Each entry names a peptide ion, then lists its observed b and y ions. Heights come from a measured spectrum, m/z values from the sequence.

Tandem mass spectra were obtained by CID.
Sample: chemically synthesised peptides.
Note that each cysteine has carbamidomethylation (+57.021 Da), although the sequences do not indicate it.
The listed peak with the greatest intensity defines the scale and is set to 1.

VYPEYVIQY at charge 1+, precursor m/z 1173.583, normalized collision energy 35
360.192;0.002 b3
423.224;0.019 y3
489.234;0.256 b4
522.292;0.018 y4
652.298;0.188 b5
685.356;0.066 y5
751.366;0.864 b6
814.398;0.002 y6
864.450;0.979 b7
911.451;1.000 y7
992.509;0.933 b8
1074.514;0.023 y8

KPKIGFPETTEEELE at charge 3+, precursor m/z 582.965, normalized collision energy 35
226.155;0.004 b2
234.171;0.001 b4^2
261.145;0.055 y2
336.216;0.011 b6^2
354.250;0.002 b3
384.742;0.003 b7^2
390.187;0.007 y3
449.263;0.013 b8^2
467.334;0.002 b4
499.787;0.012 b9^2
519.230;0.016 y4
524.355;0.009 b5
550.311;0.011 b10^2
614.832;0.025 b11^2
648.272;0.003 y5
671.424;0.010 b6
679.354;0.037 b12^2
743.875;0.513 b13^2
749.320;0.004 y6
761.370;0.004 y13^2
768.477;0.002 b7
800.417;1.000 b14^2
809.896;0.004 y14^2
850.368;0.006 y7
897.519;0.001 b8
979.410;0.001 y8
998.567;0.001 b9
1076.463;0.005 y9
1099.615;0.001 b10
1228.657;0.001 b11
1357.700;0.001 b12

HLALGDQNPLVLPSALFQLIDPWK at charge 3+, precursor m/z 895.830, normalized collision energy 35
304.164;0.004 b6^2
322.187;0.006 b3
333.192;0.048 y2
368.193;0.025 b7^2
386.224;0.009 y6^2
425.214;0.051 b8^2
430.245;0.515 y3
450.253;0.010 y7^2
473.741;0.050 b9^2
492.293;0.021 b5
530.283;0.082 b10^2
545.272;1.000 y4
579.817;0.338 b11^2
580.329;0.338 y9^2
607.320;0.044 b6
636.359;0.258 b12^2
658.356;0.175 y5
659.364;0.086 y11^2
684.885;0.027 b13^2
707.890;0.136 y12^2
728.401;0.022 b14^2
735.378;0.027 b7
763.920;0.028 b15^2
764.432;0.182 y13^2
771.440;0.117 y6
813.966;0.030 y14^2
820.462;0.115 b16^2
849.421;0.145 b8
870.508;0.037 y15^2
919.035;0.022 y16^2
946.474;0.006 b9
958.025;0.039 b18^2
1046.567;0.132 y8
1059.558;0.083 b10
1097.599;0.014 y19^2
1126.110;0.019 y20^2
1158.627;0.302 b11
1159.651;0.275 y9
1230.688;0.026 y10
1271.711;0.397 b12
1274.712;0.014 y23^2
1317.720;0.015 y11
1368.763;0.008 b13
1414.773;0.266 y12
1455.795;0.003 b14
1526.833;0.002 b15
1527.857;0.053 y13
1626.925;0.011 y14
1639.917;0.004 b16